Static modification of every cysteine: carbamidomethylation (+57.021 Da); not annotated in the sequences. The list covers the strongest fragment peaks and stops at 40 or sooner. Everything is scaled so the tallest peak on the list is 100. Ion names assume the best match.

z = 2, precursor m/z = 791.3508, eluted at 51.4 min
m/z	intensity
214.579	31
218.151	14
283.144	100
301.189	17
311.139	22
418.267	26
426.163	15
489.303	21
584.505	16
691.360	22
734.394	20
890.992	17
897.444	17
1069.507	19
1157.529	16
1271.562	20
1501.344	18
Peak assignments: y2 +AK (218.151) | y3 +K[Lactyl] (418.267) | y4 +A (489.303) | y6 +NM (734.394) | y7 +Y (897.444) | y9 +GD (1069.507) | y11 +DS (1271.562) | b2 +YF (311.139) | b3 +D (426.163) | a2 (283.144)
Best match: YFDSGDYNMAK[Lactyl]AK
Probability correct: 75%
Other possibilities: other 25%
Precursor neutral mass: 1580.687 Da

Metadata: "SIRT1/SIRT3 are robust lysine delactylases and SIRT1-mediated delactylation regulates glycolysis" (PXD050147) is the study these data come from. Species: Homo sapiens. The sample: strain: HepG2; material: cells; health: hepatoblastoma; genotype: SIRT1 knockout; extract: lysine lactylation peptide enrichment (pan anti-Kla). The peptides result from digestion with trypsin. MS/MS on Q Exactive HF, fragmentation by HCD.